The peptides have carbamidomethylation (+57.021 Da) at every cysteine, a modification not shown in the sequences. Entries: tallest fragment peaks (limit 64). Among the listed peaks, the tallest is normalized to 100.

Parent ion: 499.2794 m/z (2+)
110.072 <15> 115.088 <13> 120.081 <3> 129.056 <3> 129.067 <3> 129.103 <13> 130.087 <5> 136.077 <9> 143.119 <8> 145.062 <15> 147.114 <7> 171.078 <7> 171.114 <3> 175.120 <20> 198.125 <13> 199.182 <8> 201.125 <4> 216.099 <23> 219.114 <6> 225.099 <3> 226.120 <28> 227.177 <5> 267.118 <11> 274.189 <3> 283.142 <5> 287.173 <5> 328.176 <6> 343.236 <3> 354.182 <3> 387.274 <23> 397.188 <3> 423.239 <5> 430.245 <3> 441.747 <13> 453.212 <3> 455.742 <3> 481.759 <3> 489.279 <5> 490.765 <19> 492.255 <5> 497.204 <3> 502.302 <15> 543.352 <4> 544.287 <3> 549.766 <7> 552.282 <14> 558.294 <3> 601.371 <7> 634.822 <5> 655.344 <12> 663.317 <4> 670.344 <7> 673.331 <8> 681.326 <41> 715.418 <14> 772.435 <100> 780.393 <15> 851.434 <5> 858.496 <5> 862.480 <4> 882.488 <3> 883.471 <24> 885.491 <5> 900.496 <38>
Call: PQGNVDLVR
Confidence: firm
Lower-ranked matches: n/a
Mods: none; Chemical formula: C42H72N14O14; Calculated mass: 996.5352 Da; Precursor mass error: +9.0 ppm; Explained intensity: 48%; Bonds covered: 8 of 8; Protein match: Farnesyl pyrophosphate synthase (FDPS, P14324); Protein positions: 245-253; Taxon: Homo sapiens; Precursor neutral mass: 996.544 Da
Peak identities: 772.435 is y7; 900.496 is y8; 226.120 is b2; 883.471 is y8-NH3; 387.274 is y3; 175.120 is y1; 490.765 is p-NH3²⁺; 502.302 is y4; 715.418 is y6; 441.747 is y8-H2O²⁺; 198.125 is a2; 601.371 is y5; 283.142 is b3; 274.189 is y2; 882.488 is y8-H2O; 397.188 is b4

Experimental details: Organism: Homo sapiens. Fragmented by HCD.